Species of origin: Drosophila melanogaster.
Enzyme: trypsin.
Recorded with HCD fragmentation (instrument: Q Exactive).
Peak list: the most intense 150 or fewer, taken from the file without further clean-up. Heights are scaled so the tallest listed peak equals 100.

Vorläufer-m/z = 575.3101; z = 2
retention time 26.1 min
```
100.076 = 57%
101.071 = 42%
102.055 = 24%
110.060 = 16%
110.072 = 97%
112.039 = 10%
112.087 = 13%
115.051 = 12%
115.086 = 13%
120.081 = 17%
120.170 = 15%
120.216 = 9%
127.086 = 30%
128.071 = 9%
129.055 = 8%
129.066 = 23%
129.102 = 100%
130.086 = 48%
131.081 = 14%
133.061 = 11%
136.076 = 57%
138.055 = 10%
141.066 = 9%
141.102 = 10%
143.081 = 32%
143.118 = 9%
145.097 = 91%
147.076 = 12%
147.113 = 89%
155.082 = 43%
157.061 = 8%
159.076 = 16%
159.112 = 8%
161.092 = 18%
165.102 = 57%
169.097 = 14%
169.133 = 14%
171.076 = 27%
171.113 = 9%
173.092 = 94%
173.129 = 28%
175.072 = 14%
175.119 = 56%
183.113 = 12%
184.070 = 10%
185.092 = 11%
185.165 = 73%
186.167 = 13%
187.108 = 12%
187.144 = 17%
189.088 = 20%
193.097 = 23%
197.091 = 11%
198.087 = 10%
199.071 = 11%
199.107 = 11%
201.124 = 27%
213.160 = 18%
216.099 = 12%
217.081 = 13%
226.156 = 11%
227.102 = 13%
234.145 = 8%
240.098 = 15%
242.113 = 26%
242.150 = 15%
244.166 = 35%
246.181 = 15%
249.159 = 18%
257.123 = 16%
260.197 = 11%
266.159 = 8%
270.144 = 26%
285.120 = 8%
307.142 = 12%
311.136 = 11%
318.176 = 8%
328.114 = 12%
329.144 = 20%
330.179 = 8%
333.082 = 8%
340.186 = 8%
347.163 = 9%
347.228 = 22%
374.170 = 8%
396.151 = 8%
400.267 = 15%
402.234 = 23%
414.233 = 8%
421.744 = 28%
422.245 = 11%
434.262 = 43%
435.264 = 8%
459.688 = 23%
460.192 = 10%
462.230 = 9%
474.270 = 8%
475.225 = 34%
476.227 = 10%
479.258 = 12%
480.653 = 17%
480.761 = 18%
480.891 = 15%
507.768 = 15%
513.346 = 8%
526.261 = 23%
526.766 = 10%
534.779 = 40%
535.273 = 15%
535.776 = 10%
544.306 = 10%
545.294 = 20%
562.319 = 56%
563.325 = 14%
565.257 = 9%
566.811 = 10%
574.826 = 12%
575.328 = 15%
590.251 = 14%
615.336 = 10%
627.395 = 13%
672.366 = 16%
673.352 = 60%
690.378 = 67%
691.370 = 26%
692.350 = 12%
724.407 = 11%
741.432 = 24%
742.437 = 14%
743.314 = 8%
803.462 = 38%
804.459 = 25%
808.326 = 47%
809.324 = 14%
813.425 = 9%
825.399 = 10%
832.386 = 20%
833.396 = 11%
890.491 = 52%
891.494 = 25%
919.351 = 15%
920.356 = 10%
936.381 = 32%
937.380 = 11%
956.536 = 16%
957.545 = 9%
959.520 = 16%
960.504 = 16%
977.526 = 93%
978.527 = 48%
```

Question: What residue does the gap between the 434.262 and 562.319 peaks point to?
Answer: The interval measures 128.057 and matches glutamine (Q), residue mass 128.059.

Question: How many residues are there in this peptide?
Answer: 11 residues in total.

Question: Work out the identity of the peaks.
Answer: 147.113 y1, 260.197 y2, 347.228 y3, 434.262 y4, 562.319 y5, 690.378 y6, 803.462 y7, 402.234 y7^2+, 890.491 y8, 977.526 y9, 173.092 b2, 129.102 y1-H2O, 130.086 y1-NH3, 544.306 y5-H2O, 545.294 y5-NH3, 672.366 y6-H2O, 673.352 y6-NH3, 959.520 y9-H2O, 960.504 y9-NH3, 155.082 b2-H2O, 242.113 b3-H2O, 329.144 b4-H2O, 145.097 a2, 101.071 immonium Q, 435.264 y4 isotope, 563.325 y5 isotope, 804.459 y7 isotope, 891.494 y8 isotope, 978.527 y9 isotope

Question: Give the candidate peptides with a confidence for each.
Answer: ATSSLQQSSLK
Probability correct: 0.99
Not ruled out: n/a

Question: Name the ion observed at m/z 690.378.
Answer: m/z: 690.378 | Ion: y6 | Description: the last 6 residues (QQSSLK), charge 1+

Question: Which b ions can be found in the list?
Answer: b2.

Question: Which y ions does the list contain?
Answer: y1, y2, y3, y4, y5, y6, y7, y8 and y9.